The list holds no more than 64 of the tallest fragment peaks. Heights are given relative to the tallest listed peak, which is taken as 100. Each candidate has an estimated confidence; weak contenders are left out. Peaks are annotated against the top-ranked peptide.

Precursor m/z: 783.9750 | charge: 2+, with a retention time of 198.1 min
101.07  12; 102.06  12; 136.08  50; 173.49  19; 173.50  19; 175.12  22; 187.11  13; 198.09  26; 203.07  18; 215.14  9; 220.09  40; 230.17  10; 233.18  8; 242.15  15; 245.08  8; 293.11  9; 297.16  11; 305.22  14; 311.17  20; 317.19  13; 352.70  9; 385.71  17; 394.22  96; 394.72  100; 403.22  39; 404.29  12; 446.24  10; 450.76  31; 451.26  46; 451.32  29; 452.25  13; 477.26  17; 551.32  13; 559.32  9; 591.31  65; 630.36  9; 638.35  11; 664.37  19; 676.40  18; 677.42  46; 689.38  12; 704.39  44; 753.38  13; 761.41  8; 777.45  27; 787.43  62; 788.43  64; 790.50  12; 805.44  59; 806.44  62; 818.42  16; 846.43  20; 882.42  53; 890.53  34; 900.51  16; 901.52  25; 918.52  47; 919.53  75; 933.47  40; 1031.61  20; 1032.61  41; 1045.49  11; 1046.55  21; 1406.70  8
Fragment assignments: 451.32 [y1 +K(tmtpro)]; 677.42 [y3 +PE]; 790.50 [y4 +L]; 404.29 [b1 +(tmtpro)-V]; 664.37 [b3 +ME]; 777.45 [b4 +L]; 890.53 [b5 +L]; 102.06 [imm. E]; 305.22 [tag ion]
Match: (tmtpro)-VMELLPEK(tmtpro) (fairly high, 90%)
PTMs: a TMTpro tag on the N-terminus and a TMTpro tag on K8
Formula: C59[13C]14H125N11[15N]4O19S
Calculated monoisotopic mass: 1565.9348 Da
Precursor mass error: +0.4 ppm
Matched intensity: 12%
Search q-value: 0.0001
Protein's organism: Mus musculus
Measured neutral mass: 1565.935 Da

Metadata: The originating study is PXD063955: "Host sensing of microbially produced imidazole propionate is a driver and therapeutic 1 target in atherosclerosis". The specimen is from Mus musculus. The sample was digested using trypsin. Spectra were acquired by HCD fragmentation; the instrument was Orbitrap Fusion.